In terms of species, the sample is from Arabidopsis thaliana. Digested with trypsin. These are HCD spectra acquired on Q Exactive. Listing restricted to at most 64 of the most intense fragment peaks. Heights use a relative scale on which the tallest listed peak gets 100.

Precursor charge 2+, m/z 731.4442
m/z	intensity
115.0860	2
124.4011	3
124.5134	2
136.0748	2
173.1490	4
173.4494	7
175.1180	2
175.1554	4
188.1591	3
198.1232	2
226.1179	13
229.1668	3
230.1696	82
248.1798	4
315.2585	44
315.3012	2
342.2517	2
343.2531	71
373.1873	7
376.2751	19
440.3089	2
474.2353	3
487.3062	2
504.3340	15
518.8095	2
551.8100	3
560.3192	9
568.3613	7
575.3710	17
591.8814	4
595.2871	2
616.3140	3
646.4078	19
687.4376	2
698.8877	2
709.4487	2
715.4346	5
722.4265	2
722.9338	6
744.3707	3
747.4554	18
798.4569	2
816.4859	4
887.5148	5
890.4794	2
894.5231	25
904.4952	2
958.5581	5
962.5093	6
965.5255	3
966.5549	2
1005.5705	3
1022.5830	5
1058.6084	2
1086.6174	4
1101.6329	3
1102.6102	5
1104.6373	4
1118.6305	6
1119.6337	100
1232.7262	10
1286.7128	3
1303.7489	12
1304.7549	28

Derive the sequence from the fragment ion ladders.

For the precursor at m/z 731.4442 in charge state 2+, the neutral mass is 1460.874 Da.

y series (read from the C-terminus; start 19.018, water plus a proton):
y1 376.2751: +357.2573 = K(+229.16)
y2 504.3340: +128.0589 = Q
y3 575.3710: +71.0370 = A
y4 646.4078: +71.0368 = A
y5 747.4554: +101.0476 = T
y6 894.5231: +147.0677 = F
y7 1022.5830: +128.0599 = Q
y8 1119.6337: +97.0507 = P
From the end of the y ladder to the whole peptide (MH+): 342.25 = L/I with the terminal +229.16

We read the b series from the N-terminus, starting from a proton (1.007):
b1 343.2531: +342.2458 = L/I with the terminal +229.16
b2 440.3089: +97.0558 = P
b3 568.3613: +128.0524 = Q
b4 715.4346: +147.0733 = F
b5 816.4859: +101.0513 = T
b6 887.5148: +71.0289 = A
b7 958.5581: +71.0433 = A
b8 1086.6174: +128.0593 = Q
MH+ - H2O - last b ion: 357.25 = K(+229.16)

Record: peptide [TMT6plex]-LPQFTAAQK[TMT6plex], matched; mass 1460.876 Da, calculated. Telling L from I takes more than these masses.

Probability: 99%
Fragment matches: {"y1": 376.2751, "y2": 504.3340, "y3": 575.3710, "y4": 646.4078, "y5": 747.4554, "y6": 894.5231, "y7": 1022.5830, "y8": 1119.6337, "y8^2": 560.3192, "b1": 343.2531, "b2": 440.3089, "b3": 568.3613, "b4": 715.4346, "b5": 816.4859, "b6": 887.5148, "b7": 958.5581, "b8": 1086.6174, "y2-17": 487.3062, "y8-18": 1101.6329, "y8-17": 1102.6102, "y8-17^2": 551.8100, "a1": 315.2585, "a4": 687.4376, "parent-17^2": 722.9338, "int. PQ-28": 198.1232, "int. PQ": 226.1179, "int. PQF": 373.1873, "int. PQFT": 474.2353, "whole tag": 230.1696}